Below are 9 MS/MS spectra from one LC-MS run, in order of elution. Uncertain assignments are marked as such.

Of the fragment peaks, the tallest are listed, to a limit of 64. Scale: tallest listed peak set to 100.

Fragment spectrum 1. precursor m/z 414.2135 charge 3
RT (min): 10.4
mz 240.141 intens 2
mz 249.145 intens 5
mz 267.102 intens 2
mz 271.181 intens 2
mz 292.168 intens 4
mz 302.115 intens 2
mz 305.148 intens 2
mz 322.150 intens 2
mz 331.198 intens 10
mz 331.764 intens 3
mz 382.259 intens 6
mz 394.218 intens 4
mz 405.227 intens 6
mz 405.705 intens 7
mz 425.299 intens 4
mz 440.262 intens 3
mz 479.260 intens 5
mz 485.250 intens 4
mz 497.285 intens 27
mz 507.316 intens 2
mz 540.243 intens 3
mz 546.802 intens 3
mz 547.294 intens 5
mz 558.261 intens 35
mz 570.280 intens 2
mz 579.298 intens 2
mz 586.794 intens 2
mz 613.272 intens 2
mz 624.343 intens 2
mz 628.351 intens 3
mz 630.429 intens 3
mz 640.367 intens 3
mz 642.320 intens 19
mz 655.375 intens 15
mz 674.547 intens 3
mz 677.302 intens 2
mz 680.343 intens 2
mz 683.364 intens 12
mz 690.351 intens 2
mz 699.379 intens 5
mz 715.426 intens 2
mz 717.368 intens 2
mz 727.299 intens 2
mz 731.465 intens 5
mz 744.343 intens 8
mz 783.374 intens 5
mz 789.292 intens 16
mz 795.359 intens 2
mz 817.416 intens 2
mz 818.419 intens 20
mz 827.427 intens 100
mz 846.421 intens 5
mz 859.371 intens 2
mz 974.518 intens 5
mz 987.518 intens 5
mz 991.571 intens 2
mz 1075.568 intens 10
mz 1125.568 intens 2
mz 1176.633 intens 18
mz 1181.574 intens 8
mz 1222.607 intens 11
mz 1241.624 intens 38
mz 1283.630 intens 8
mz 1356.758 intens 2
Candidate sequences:
1. RPKDWYKTM[Oxidation], 99%
Elemental formula: C56H85N15O15S
Theoretical neutral mass: 1239.6070 Da
Order not fixed by the main ion series: R1-K3
Ions assigned:
- b4-H2O++, 240.141
- b4++, 249.145
- y2, 267.102
- y3-CH4SO, 331.198
- b3, 382.259
- b4, 497.285
- y4-H2O, 540.243
- y4, 558.261
- int WYKT, 579.298
- a5, 655.375
- y5-CH4SO, 680.343
- b5, 683.364
- y5-NH3, 727.299
- y5, 744.343
- y6-CH4SO, 795.359
- int PKDWYK, 818.419
- b6, 846.421
- y6, 859.371
- b7, 974.518
- b8, 1075.568

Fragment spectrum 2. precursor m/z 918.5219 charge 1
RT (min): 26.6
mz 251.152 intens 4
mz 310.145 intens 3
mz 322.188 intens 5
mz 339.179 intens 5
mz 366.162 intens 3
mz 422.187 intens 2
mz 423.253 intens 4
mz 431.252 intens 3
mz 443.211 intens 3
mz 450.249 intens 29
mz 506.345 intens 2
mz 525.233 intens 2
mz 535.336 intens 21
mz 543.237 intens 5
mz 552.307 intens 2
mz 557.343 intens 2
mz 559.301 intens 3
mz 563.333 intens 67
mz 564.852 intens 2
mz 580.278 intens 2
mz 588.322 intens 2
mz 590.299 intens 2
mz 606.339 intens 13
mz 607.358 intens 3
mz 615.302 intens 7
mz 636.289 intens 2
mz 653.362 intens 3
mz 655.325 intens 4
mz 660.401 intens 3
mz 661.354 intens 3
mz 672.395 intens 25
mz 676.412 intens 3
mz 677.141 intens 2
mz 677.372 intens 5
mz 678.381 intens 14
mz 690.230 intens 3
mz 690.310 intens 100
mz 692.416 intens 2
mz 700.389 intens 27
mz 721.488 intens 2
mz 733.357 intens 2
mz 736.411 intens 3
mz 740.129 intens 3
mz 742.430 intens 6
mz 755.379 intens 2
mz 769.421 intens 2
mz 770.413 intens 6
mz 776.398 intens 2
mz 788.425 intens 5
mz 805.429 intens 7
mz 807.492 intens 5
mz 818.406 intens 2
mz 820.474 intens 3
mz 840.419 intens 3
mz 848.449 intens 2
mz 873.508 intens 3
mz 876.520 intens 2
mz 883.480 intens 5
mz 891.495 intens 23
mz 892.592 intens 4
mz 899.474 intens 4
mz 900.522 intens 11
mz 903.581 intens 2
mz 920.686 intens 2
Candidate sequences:
1. LQAHLHSL, 99%
Elemental formula: C41H67N13O11
Theoretical neutral mass: 917.5083 Da
Order not fixed by the main ion series: S7-L8
Ions assigned:
- int AHL, 322.188
- b4, 450.249
- a5, 535.336
- b5, 563.333
- y5-H2O, 588.322
- y5, 606.339
- a6, 672.395
- y6, 677.372
- b6, 700.389
- b7-H2O, 769.421
- b7-NH3, 770.413
- y7, 805.429
- prec-H2O, 900.522

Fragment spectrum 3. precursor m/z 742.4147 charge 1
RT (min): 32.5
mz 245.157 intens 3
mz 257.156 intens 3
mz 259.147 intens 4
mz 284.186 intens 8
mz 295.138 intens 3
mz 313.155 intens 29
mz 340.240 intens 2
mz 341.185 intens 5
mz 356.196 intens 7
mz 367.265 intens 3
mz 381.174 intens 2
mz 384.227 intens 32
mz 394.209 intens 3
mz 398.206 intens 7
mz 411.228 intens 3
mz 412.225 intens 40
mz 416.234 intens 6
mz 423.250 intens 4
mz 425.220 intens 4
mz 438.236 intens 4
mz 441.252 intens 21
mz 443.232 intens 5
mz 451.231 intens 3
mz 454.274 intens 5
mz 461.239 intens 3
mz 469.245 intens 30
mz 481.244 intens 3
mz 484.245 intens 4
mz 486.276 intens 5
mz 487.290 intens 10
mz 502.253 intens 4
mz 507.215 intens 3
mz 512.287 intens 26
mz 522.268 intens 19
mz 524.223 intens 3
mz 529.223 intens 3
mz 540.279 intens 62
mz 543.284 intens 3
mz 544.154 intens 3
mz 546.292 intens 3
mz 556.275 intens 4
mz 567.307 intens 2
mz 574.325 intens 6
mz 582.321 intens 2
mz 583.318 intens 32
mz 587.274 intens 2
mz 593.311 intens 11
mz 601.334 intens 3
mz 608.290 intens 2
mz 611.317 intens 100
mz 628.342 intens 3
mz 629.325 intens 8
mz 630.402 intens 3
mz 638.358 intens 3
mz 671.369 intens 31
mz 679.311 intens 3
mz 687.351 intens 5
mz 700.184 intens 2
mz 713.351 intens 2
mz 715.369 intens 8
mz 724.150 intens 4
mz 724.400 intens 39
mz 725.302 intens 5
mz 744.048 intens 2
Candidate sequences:
1. APASAAAAL, 55%
2. PAASAAAAL, 35%
Another sequence also explains some of the peaks.
Ions assigned under the best match:
- b5, 398.206
- a6, 441.252
- b6-H2O, 451.231
- b6, 469.245
- a7, 512.287
- b7-H2O, 522.268
- b7, 540.279
- y7, 574.325
- a8, 583.318
- b8-H2O, 593.311
- b8, 611.317
- y8, 671.369
- prec-H2O, 724.400

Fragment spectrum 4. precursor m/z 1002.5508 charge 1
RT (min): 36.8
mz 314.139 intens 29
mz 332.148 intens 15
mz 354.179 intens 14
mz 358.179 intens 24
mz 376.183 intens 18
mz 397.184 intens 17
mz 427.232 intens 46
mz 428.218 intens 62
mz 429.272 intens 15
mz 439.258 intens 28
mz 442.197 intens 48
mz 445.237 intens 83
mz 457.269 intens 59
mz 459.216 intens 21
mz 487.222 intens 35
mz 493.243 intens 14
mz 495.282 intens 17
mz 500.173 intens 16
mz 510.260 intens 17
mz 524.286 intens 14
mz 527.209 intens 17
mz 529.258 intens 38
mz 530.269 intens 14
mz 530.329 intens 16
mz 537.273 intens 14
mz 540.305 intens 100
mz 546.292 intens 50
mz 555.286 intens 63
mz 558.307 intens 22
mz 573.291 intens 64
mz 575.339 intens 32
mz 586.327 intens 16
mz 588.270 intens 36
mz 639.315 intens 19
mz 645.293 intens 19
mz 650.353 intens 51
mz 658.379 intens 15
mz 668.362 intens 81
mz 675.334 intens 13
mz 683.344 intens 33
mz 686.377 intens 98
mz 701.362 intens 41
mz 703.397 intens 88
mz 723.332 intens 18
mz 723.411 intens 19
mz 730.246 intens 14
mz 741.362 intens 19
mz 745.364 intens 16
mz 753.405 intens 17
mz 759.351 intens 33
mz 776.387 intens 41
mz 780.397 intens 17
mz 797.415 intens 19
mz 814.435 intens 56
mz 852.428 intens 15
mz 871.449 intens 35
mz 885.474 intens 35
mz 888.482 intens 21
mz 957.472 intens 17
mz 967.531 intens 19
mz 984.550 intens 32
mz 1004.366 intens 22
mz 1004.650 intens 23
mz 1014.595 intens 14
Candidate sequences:
1. ILTETQQGL, 99%
Elemental formula: C43H75N11O16
Theoretical neutral mass: 1001.5393 Da
Order not fixed by the main ion series: none
Ions assigned:
- int TET-H2O, 314.139
- int TET, 332.148
- int TQQ, 358.179
- y4-H2O, 427.232
- y4-NH3, 428.218
- a4, 429.272
- b4-H2O, 439.258
- y4, 445.237
- b4, 457.269
- int ETQQ, 487.222
- y5-NH3, 529.258
- y5-NH3 isotope, 530.269
- b5-H2O, 540.305
- y5, 546.292
- a6, 658.379
- b6-H2O, 668.362
- y6, 675.334
- b6, 686.377
- y7-NH3, 759.351
- y7, 776.387
- b7-NH3, 797.415
- b7, 814.435
- b8, 871.449
- prec-H2O, 984.550

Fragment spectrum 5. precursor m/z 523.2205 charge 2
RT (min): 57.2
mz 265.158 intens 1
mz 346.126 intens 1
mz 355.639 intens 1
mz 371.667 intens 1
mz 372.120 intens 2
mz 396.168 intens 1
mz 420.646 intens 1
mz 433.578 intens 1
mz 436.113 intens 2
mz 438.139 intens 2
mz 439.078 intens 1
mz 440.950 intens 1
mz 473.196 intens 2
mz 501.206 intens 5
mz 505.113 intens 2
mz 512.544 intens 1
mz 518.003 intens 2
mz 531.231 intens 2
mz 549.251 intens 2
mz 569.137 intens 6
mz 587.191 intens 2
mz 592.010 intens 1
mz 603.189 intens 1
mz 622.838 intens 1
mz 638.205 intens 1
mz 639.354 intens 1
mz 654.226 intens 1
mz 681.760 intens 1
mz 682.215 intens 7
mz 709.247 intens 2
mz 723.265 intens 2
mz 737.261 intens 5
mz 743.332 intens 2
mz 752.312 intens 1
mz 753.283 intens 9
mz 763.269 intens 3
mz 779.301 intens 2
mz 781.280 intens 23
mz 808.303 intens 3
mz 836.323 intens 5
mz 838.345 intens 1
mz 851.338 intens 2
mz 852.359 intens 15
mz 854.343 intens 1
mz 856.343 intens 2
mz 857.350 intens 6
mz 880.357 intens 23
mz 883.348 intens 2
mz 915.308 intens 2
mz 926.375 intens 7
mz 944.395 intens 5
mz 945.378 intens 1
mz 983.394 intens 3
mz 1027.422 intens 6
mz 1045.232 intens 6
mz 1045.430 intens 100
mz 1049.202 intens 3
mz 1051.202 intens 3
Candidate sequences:
1. TSNDPYCFV, 90%
Elemental formula: C46H64N10O16S
Theoretical neutral mass: 1044.4222 Da
Order not fixed by the main ion series: D4-P5, Y6-C7, F8-V9
Ions assigned:
- y2, 265.158
- y4, 531.231
- y6, 743.332
- b7-H2O, 763.269
- b7, 781.280
- y7, 857.350
- y8-H2O, 926.375
- y8, 944.395
- prec, 1045.430

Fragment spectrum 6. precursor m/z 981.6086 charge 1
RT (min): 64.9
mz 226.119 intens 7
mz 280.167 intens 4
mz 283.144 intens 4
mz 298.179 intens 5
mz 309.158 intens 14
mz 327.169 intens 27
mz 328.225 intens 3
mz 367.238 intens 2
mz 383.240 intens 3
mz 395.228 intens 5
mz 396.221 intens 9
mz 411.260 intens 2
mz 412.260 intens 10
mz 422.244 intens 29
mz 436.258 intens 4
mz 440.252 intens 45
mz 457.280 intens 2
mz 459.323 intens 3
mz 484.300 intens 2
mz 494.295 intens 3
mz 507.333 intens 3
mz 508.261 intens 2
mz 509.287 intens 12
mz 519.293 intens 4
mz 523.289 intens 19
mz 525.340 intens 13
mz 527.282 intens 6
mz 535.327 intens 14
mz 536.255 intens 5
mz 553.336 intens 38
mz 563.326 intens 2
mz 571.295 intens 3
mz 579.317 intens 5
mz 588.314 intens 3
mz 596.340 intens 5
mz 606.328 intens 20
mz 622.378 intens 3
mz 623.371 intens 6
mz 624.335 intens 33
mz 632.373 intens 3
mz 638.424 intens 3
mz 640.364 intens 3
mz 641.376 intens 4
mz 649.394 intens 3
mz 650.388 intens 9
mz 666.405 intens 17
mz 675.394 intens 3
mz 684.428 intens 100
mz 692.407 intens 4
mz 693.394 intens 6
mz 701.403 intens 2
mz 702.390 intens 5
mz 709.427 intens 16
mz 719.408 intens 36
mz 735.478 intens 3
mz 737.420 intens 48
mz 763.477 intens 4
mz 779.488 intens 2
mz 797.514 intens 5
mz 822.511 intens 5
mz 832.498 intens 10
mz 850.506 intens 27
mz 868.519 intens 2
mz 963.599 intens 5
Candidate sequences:
1. SPLPQTILL, 98%
Elemental formula: C46H80N10O13
Theoretical neutral mass: 980.5906 Da
Order not fixed by the main ion series: S1-P2
Ions assigned:
- int PQ, 226.119
- b3, 298.179
- int PQT-H2O, 309.158
- int PQT, 327.169
- int TIL, 328.225
- a4, 367.238
- b4, 395.228
- int PLPQ, 436.258
- int LPQT, 440.252
- y4, 459.323
- b5, 523.289
- int PQTIL, 553.336
- a6, 596.340
- b6-H2O, 606.328
- b6, 624.335
- int PLPQTI, 650.388
- y6, 684.428
- a7, 709.427
- b7-H2O, 719.408
- b7, 737.420
- y7, 797.514
- a8, 822.511
- b8-H2O, 832.498
- b8, 850.506
- prec-H2O, 963.599

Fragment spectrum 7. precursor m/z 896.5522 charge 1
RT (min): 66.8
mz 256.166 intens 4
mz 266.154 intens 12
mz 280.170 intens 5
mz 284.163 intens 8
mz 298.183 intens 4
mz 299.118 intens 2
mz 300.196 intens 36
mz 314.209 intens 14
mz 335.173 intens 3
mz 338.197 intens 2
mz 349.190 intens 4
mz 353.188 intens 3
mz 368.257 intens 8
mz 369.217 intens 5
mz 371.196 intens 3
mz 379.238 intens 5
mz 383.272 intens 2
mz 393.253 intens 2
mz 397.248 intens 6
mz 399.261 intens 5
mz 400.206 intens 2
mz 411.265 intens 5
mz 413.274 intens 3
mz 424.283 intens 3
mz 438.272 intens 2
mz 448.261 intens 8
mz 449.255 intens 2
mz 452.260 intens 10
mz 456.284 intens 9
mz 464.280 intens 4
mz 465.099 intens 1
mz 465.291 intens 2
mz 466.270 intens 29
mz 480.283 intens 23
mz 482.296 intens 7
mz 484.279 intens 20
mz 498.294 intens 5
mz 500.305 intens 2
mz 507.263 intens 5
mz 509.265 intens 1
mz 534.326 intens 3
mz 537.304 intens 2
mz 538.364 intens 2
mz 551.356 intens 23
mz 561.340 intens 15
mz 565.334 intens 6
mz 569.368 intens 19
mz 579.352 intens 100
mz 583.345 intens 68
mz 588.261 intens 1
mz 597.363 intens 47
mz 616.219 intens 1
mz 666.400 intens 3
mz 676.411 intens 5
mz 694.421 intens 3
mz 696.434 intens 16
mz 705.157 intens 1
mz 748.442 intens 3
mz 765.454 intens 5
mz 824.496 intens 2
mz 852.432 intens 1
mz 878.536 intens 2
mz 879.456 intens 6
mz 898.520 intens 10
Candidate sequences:
1. SVLPSLPAI, 90%
Elemental formula: C42H73N9O12
Theoretical neutral mass: 895.5379 Da
Order not fixed by the main ion series: S1-L3
Ions assigned:
- int LPS-H2O, 280.170
- int LPS, 298.183
- b3, 300.196
- int SLPA, 369.217
- b4-H2O, 379.238
- b4, 397.248
- int LPSL, 411.265
- y4, 413.274
- a5, 456.284
- b5-H2O, 466.270
- y5-H2O, 482.296
- b5, 484.279
- y5, 500.305
- a6, 569.368
- b6-H2O, 579.352
- b6, 597.363
- b7-H2O, 676.411
- b7, 694.421
- b8, 765.454
- prec-H2O, 878.536

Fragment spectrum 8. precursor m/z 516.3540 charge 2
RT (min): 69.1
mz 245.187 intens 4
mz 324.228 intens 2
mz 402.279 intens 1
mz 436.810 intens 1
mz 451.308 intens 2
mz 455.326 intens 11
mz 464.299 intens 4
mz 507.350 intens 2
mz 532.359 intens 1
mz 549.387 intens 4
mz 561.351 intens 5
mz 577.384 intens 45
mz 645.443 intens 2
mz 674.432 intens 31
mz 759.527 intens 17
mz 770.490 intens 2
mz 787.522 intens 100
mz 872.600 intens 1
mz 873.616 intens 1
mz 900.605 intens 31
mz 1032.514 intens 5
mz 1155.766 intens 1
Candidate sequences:
1. RPPLLPLLL, 90%
Elemental formula: C51H90N12O10
Theoretical neutral mass: 1030.6903 Da
Order not fixed by the main ion series: R1-L4
Ions assigned:
- y2, 245.187
- int PLL, 324.228
- y4, 455.326
- b4, 464.299
- prec-H2O++, 507.350
- a5, 549.387
- b5, 577.384
- b6, 674.432
- a7, 759.527
- b7-NH3, 770.490
- b7, 787.522
- a8, 872.600
- a8 isotope, 873.616
- b8, 900.605

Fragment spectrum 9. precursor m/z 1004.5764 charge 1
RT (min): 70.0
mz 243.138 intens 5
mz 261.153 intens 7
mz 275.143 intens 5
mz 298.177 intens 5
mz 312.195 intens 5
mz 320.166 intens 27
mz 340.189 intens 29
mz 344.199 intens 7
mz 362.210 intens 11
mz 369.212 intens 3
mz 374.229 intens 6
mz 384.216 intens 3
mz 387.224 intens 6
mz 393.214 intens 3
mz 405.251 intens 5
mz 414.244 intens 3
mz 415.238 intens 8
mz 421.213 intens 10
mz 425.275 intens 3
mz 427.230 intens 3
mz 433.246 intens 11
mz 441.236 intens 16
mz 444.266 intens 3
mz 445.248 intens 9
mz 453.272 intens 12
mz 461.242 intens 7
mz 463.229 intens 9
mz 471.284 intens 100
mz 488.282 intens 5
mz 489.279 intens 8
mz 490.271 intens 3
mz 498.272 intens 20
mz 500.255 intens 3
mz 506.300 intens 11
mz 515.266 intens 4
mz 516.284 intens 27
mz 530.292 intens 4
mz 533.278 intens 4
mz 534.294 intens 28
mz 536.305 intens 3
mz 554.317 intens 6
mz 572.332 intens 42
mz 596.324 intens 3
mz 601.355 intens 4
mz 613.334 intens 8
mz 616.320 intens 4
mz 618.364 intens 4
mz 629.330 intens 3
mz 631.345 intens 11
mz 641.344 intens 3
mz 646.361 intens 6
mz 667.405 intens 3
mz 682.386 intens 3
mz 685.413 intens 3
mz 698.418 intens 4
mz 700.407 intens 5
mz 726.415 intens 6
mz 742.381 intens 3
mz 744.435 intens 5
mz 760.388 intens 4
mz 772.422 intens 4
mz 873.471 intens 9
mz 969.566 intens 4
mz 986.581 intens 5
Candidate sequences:
1. TAFLTPLEI, 98%
Elemental formula: C48H77N9O14
Theoretical neutral mass: 1003.5590 Da
Order not fixed by the main ion series: T1-F3
Ions assigned:
- y2-H2O, 243.138
- int LTP, 312.195
- b3, 320.166
- int PLE, 340.189
- int FLT-H2O, 344.199
- int FLT, 362.210
- y3, 374.229
- a4, 405.251
- b4-H2O, 415.238
- int LTPL, 425.275
- b4, 433.246
- int TPLE, 441.236
- y4-H2O, 453.272
- y4, 471.284
- a5, 506.300
- b5-H2O, 516.284
- b5, 534.294
- y5-H2O, 554.317
- y5, 572.332
- b6-H2O, 613.334
- b6, 631.345
- y6-H2O, 667.405
- y6, 685.413
- b7-H2O, 726.415
- b7, 744.435
- b8, 873.471

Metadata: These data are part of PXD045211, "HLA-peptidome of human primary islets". The sample comes from Homo sapiens. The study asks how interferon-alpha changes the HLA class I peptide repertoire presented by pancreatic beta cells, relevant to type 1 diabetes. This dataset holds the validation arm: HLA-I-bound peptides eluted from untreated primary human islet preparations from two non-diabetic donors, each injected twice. Islets lysed by bead beating in IGEPAL buffer; HLA-I complexes immunoprecipitated with W6/32 beads, peptides acid-eluted, 5 kDa filtered, C18 cleaned; nanoElute Aurora C18 60 min gradient on timsTOF SCP, DDA-PASEF. Recorded for this sample: material: pancreatic islets; clinical group: non-diabetic donor; treatment: none (untreated); extract: HLA class I-bound peptides (W6/32 immunoprecipitation). Digestion: none; peptides measured without protease treatment. Data were collected on timsTOF SCP.